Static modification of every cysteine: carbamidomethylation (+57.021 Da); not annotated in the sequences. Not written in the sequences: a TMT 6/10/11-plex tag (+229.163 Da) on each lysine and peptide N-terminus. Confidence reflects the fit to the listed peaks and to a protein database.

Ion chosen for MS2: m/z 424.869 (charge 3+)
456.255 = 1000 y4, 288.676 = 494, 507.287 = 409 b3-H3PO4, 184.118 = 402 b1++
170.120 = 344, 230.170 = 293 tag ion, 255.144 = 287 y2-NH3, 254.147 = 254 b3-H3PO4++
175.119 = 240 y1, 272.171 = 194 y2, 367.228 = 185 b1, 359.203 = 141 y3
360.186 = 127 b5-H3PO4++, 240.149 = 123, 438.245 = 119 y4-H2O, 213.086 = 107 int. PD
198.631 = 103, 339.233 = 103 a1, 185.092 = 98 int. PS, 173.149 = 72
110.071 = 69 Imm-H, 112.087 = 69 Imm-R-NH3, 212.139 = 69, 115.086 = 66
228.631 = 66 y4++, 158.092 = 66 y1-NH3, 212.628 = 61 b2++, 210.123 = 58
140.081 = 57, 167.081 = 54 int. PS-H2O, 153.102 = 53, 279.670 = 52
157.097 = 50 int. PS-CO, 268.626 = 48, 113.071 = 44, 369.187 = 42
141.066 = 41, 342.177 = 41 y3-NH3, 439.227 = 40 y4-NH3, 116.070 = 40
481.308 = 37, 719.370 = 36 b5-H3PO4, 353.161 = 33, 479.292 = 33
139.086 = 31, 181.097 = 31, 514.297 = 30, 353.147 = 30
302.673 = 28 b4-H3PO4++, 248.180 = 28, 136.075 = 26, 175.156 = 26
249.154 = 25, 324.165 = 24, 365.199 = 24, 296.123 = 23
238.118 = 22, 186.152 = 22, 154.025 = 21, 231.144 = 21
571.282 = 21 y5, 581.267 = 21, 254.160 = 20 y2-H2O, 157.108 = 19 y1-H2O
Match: HGT[+79.9663]PDPSPR
Confidence in the match: secure, 99%
Modified residues: phosphorylation on T3; Chemical formula: C48[13C]4H83N15[15N]O19P; Bonds covered: 7 of 8; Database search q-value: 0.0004; Organism: Homo sapiens; Measured neutral mass: 1271.585 Da

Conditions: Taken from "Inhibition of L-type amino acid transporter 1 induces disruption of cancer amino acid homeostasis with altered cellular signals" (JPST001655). In terms of species, the sample is from Homo sapiens. Sample details: material: biliary tract cancer cells; strain: KKU-100; time: 15 min; extract: Fe(III)-IMAC phosphopeptide enrichment. The peptides result from digestion with trypsin. Instrument used: Q Exactive.